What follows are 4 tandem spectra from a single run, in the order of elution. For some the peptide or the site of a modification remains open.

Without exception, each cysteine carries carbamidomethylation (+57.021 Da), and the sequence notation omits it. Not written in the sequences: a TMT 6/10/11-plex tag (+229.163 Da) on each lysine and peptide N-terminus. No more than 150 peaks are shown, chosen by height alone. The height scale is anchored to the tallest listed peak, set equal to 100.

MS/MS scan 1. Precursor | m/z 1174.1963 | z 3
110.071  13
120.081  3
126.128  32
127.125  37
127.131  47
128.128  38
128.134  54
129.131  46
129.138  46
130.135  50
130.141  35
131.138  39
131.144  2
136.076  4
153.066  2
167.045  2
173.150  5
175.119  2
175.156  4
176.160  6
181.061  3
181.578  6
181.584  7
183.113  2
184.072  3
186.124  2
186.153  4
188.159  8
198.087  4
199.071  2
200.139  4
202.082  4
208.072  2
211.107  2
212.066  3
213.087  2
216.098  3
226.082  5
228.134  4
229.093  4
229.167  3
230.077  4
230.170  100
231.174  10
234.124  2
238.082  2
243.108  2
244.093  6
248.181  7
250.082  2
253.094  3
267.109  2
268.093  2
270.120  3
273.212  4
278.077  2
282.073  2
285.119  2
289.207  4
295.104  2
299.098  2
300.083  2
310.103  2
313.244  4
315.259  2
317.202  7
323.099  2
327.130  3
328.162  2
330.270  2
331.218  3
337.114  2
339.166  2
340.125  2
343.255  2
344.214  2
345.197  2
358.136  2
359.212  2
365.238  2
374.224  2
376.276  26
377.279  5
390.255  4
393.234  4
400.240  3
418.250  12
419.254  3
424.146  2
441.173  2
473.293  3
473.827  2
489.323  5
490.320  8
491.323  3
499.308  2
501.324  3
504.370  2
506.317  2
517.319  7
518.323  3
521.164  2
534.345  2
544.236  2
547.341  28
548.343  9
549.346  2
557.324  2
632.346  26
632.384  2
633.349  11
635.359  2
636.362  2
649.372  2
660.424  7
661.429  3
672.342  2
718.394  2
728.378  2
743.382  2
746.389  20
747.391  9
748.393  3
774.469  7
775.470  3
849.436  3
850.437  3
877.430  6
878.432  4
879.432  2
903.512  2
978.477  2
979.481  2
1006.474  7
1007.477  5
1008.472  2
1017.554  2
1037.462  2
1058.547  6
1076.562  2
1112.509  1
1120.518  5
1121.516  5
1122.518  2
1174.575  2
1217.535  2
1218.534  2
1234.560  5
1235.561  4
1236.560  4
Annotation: [(376.276, "y1 +K"), (490.320, "y2 +N"), (547.341, "y3 +G"), (660.424, "y4 +I"), (774.469, "y5 +N"), (903.512, "y6 +E"), (1017.554, "y7 +N"), (317.202, "b1 +S"), (418.250, "b2 +T"), (517.319, "b3 +V"), (632.346, "b4 +D"), (746.389, "b5 +N"), (877.430, "b6 +M"), (1006.474, "b7 +E"), (1120.518, "b8 +N"), (1234.560, "b9 +N"), (473.293, "y2-NH3"), (400.240, "b2-H2O"), (499.308, "b3-H2O"), (728.378, "b5-H2O"), (1217.535, "b9-NH3"), (289.207, "a1"), (390.255, "a2"), (489.323, "a3"), (718.394, "a5"), (849.436, "a6"), (978.477, "a7"), (328.162, "NNV internal"), (340.125, "ENN-H2O internal"), (358.136, "ENN internal"), (230.170, "cleaved tag"), (126.128, "reporter"), (127.125, "reporter"), (127.131, "reporter"), (128.128, "reporter"), (128.134, "reporter"), (129.131, "reporter"), (129.138, "reporter"), (130.135, "reporter"), (130.141, "reporter"), (131.138, "reporter"), (131.144, "reporter"), (231.174, "cleaved tag isotope"), (377.279, "y1 isotope"), (419.254, "b2 isotope"), (491.323, "y2 isotope"), (518.323, "b3 isotope"), (548.343, "y3 isotope"), (549.346, "y3 2nd isotope"), (633.349, "b4 isotope"), (661.429, "y4 isotope"), (747.391, "b5 isotope"), (748.393, "b5 2nd isotope"), (775.470, "y5 isotope"), (850.437, "a6 isotope"), (878.432, "b6 isotope"), (879.432, "b6 2nd isotope"), (979.481, "a7 isotope"), (1007.477, "b7 isotope"), (1008.472, "b7 2nd isotope"), (1121.516, "b8 isotope"), (1122.518, "b8 2nd isotope"), (1218.534, "b9-NH3 isotope"), (1235.561, "b9 isotope"), (1236.560, "b9 2nd isotope")]
Candidate sequences:
* STVDNMENNVNDSNLNES[Phospho]NTNENIGNK as its M+2 isotope - weak
* STVDNMENNVNDSNLNESNT[Phospho]NENIGNK as its M+2 isotope - very weak
* STVDNMENNVNDS[Phospho]NLNESNTNENIGNK as its M+2 isotope - very weak
These differ only in where the modification sits.
Precursor neutral mass: 3519.567 Da (M+2 peak)

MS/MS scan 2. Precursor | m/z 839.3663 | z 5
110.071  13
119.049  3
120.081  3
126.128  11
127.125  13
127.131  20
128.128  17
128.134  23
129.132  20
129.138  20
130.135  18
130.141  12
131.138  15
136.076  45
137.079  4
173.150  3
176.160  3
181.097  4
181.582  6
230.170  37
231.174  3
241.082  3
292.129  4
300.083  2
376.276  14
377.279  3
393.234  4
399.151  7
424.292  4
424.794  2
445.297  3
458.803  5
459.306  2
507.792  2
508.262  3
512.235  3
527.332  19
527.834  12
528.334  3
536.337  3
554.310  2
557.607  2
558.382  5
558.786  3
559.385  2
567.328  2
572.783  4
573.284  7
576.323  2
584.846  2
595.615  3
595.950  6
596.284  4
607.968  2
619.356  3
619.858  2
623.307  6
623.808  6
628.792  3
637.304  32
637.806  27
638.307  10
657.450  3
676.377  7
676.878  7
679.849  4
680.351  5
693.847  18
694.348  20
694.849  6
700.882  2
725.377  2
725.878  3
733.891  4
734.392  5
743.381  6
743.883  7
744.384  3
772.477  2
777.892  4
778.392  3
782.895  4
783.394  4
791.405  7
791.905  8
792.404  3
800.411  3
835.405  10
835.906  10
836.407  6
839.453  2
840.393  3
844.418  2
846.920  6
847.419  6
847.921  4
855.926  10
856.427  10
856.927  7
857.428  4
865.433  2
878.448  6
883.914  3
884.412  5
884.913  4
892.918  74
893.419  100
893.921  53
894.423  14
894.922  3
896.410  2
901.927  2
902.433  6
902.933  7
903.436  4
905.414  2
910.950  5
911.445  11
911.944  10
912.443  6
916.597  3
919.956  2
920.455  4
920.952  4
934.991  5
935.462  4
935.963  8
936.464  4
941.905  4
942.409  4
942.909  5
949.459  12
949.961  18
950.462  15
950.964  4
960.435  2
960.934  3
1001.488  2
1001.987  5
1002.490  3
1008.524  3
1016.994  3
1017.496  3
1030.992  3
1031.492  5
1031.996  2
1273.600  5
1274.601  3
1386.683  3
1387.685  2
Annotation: [(376.276, "y1 +K"), (424.292, "y3++ +NK"), (507.792, "y4++ +S[Phospho]"), (576.323, "y5++ +H"), (393.234, "b1 +Y"), (508.262, "b6++"), (572.783, "b7++ +E"), (1273.600, "b8 +E"), (637.304, "b8++"), (1386.683, "b9 +I"), (693.847, "b9++"), (743.381, "b10++ +V"), (941.905, "b13++ +S[Phospho]DD"), (916.597, "y4-H3PO4"), (458.803, "y4-H3PO4++"), (527.332, "y5-H3PO4++"), (584.846, "y6-H3PO4++"), (628.792, "b8-NH3++"), (777.892, "b11-H3PO4++"), (835.405, "b12-H3PO4++"), (892.918, "b13-H3PO4++"), (949.459, "b14-H3PO4++"), (1030.992, "b15-H3PO4++"), (110.071, "imm(H)"), (136.076, "imm(Y)"), (230.170, "cleaved tag"), (126.128, "reporter"), (127.125, "reporter"), (127.131, "reporter"), (128.128, "reporter"), (128.134, "reporter"), (129.132, "reporter"), (129.138, "reporter"), (130.135, "reporter"), (130.141, "reporter"), (131.138, "reporter"), (137.079, "imm(Y) isotope"), (231.174, "cleaved tag isotope"), (377.279, "y1 isotope"), (424.794, "y3++ isotope"), (459.306, "y4-H3PO4++ isotope"), (527.834, "y5-H3PO4++ isotope"), (528.334, "y5-H3PO4++ 2nd isotope"), (637.806, "b8++ isotope"), (638.307, "b8++ 2nd isotope"), (694.348, "b9++ isotope"), (694.849, "b9++ 2nd isotope"), (743.883, "b10++ isotope"), (744.384, "b10++ 2nd isotope"), (778.392, "b11-H3PO4++ isotope"), (835.906, "b12-H3PO4++ isotope"), (836.407, "b12-H3PO4++ 2nd isotope"), (893.419, "b13-H3PO4++ isotope"), (893.921, "b13-H3PO4++ 2nd isotope"), (894.423, "b13-H3PO4++ 3rd isotope"), (942.409, "b13++ isotope"), (942.909, "b13++ 2nd isotope"), (949.961, "b14-H3PO4++ isotope"), (950.462, "b14-H3PO4++ 2nd isotope"), (950.964, "b14-H3PO4++ 3rd isotope"), (1031.492, "b15-H3PO4++ isotope"), (1031.996, "b15-H3PO4++ 2nd isotope"), (1274.601, "b8 isotope"), (1387.685, "b9 isotope")]
Candidate sequences:
* YHERAEEEIVS[Phospho]DDLYQEDDNS[Phospho]DHS[Phospho]NKK - strong
* YHERAEEEIVS[Phospho]DDLY[Phospho]QEDDNSDHS[Phospho]NKK - very weak
These differ only in where the modification sits.
Modifications: phosphorylation on S11, phosphorylation on S21 and phosphorylation on S24 | Formula: C159[13C]12H264N42[15N]3O71P3 | Precursor error: -0.1 ppm | Backbone bonds with an ion: 11 of 26 | Precursor neutral mass: 4191.795 Da

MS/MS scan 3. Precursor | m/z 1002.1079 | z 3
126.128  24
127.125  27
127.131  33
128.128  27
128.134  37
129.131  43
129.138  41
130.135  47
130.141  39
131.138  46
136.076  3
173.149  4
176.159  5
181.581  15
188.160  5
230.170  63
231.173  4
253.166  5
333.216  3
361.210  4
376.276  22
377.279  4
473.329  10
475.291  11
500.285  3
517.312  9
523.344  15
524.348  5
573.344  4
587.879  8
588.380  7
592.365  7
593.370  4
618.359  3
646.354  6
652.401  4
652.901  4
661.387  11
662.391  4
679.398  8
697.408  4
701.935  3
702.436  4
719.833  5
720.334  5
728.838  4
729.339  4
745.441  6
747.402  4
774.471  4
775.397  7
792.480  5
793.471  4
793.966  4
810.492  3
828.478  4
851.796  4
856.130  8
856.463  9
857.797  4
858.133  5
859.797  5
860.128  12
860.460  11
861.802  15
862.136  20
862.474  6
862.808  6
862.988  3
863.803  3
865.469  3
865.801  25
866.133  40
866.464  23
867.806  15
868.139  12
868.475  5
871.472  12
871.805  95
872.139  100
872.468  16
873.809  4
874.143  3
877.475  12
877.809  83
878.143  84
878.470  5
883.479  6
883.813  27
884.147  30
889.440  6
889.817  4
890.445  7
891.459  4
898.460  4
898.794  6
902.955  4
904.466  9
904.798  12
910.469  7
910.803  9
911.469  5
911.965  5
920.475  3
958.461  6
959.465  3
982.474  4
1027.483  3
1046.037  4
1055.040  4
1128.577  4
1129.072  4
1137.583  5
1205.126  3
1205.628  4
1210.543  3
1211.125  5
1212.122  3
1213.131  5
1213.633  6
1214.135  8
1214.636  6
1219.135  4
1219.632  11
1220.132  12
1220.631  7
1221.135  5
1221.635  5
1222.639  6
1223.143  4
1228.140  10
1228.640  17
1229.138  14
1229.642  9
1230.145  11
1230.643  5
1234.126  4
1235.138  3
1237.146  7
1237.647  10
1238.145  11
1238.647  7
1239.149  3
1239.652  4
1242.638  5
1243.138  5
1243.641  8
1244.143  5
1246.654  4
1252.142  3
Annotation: -
Candidate sequences: unknown
Precursor neutral mass: 3003.302 Da

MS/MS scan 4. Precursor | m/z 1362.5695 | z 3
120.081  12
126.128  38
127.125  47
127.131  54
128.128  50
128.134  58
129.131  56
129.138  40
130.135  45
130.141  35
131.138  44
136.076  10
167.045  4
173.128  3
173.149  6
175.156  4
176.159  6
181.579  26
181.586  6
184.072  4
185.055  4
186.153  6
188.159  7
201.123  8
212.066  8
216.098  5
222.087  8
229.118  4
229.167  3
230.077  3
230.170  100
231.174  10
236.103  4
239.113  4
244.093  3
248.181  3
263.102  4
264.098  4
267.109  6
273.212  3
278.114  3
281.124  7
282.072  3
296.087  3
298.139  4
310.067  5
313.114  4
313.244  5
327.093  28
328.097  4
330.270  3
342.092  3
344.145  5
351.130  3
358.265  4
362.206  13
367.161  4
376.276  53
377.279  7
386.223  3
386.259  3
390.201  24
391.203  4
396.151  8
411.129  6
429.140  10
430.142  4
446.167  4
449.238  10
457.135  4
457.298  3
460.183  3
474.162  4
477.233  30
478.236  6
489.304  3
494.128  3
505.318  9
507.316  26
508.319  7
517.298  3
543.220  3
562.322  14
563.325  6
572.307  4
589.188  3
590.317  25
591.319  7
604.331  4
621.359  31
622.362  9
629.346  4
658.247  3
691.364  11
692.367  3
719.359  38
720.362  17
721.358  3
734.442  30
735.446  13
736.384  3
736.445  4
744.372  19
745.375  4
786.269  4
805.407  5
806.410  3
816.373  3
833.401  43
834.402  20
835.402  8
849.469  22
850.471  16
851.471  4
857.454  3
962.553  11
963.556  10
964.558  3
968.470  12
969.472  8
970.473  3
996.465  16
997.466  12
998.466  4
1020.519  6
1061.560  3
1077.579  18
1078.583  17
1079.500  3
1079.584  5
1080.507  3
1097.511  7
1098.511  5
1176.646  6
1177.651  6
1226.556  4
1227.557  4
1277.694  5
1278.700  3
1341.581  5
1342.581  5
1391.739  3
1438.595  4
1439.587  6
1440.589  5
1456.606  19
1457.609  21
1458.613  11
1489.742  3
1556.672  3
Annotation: [(376.276, "y1 +K"), (507.316, "y2 +M"), (621.359, "y3 +N"), (734.442, "y4 +L"), (849.469, "y5 +D"), (962.553, "y6 +I"), (1077.579, "y7 +D"), (1176.646, "y8 +V"), (1277.694, "y9 +T"), (1391.739, "y10 +N"), (390.201, "b1 +C"), (477.233, "b2 +S"), (590.317, "b3 +L"), (719.359, "b4 +E"), (833.401, "b5 +N"), (996.465, "b6 +Y"), (1097.511, "b7 +T"), (1226.556, "b8 +E"), (1341.581, "b9 +D"), (1456.606, "b10 +D"), (358.265, "y1-H2O"), (489.304, "y2-H2O"), (604.331, "y3-NH3"), (1489.742, "y11-NH3"), (572.307, "b3-H2O"), (816.373, "b5-NH3"), (1079.500, "b7-H2O"), (1438.595, "b10-H2O"), (1439.587, "b10-NH3"), (362.206, "a1"), (449.238, "a2"), (562.322, "a3"), (691.364, "a4"), (805.407, "a5"), (968.470, "a6"), (173.128, "SL-CO internal"), (201.123, "SL internal"), (216.098, "NT internal"), (229.118, "DI internal"), (230.077, "DN internal"), (244.093, "EN internal"), (263.102, "DF internal"), (278.114, "NY internal"), (344.145, "DID internal"), (120.081, "imm(F)"), (136.076, "imm(Y)"), (230.170, "cleaved tag"), (126.128, "reporter"), (127.125, "reporter"), (127.131, "reporter"), (128.128, "reporter"), (128.134, "reporter"), (129.131, "reporter"), (129.138, "reporter"), (130.135, "reporter"), (130.141, "reporter"), (131.138, "reporter"), (231.174, "cleaved tag isotope"), (377.279, "y1 isotope"), (391.203, "b1 isotope"), (478.236, "b2 isotope"), (508.319, "y2 isotope"), (563.325, "a3 isotope"), (591.319, "b3 isotope"), (622.362, "y3 isotope"), (692.367, "a4 isotope"), (720.362, "b4 isotope"), (735.446, "y4 isotope"), (736.445, "y4 2nd isotope"), (806.410, "a5 isotope"), (834.402, "b5 isotope"), (835.402, "b5 2nd isotope"), (850.471, "y5 isotope"), (851.471, "y5 2nd isotope"), (963.556, "y6 isotope"), (964.558, "y6 2nd isotope"), (969.472, "a6 isotope"), (970.473, "a6 2nd isotope"), (997.466, "b6 isotope"), (998.466, "b6 2nd isotope"), (1078.583, "y7 isotope"), (1079.584, "y7 2nd isotope"), (1080.507, "b7-H2O isotope"), (1098.511, "b7 isotope"), (1177.651, "y8 isotope"), (1227.557, "b8 isotope"), (1278.700, "y9 isotope"), (1342.581, "b9 isotope"), (1440.589, "b10-NH3 isotope"), (1457.609, "b10 isotope"), (1458.613, "b10 2nd isotope")]
Candidate sequences:
* CSLENYTEDDVT[Phospho]S[Phospho]NPSN[Deamidated]DFDNTVDIDLNMK as its M+1 isotope - very weak
* CSLENYTEDDVT[Phospho]S[Phospho]N[Deamidated]PSNDFDNTVDIDLNMK as its M+1 isotope - very weak
Precursor neutral mass: 4084.687 Da (M+1 peak)

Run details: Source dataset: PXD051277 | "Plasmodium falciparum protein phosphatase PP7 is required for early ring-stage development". The sample was sourced from Plasmodium falciparum 3D7. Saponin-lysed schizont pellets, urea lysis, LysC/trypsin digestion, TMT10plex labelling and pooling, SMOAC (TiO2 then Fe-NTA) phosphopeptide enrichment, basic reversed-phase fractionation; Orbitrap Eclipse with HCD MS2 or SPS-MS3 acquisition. The sample: strain: 3D7 DiCre PP7-HA:loxP; material: schizonts (saponin-lysed parasite pellet); medium: RPMI 1640 with Albumax II in human erythrocytes; extract: SMOAC phosphopeptide enrichment, basic reversed-phase fractionation; tmt channels: vehicle (DMSO) vs rapamycin-induced PP7 disruption, 5 each; fraction: fraction 4. Digestion: trypsin. Spectra were acquired by HCD fragmentation; the instrument was Orbitrap Eclipse.